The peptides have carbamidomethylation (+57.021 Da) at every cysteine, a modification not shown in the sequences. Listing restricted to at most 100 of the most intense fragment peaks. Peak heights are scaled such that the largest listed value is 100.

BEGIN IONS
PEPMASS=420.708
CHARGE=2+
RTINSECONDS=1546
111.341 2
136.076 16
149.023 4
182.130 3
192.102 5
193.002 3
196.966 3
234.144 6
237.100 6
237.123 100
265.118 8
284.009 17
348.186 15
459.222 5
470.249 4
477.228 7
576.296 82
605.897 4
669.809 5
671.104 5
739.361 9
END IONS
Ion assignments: y2 = 234.144; y3 = 348.186; y4 = 477.228; y5 = 576.296; y6 = 739.361; b2 = 265.118; y4-H2O = 459.222; a2 = 237.123; imm Y = 136.076
Likeliest peptide: TYVENSK
Conf.: 99%
Theoretical neutral mass: 839.4025 Da
Intensity explained: 80%
Bond coverage: 5 of 6
Source protein: Sciellin (SCEL, O95171)
Measured neutral mass: 839.401 Da

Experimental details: The biological source of the sample is Homo sapiens. Digested with trypsin. The method of fragmentation was HCD.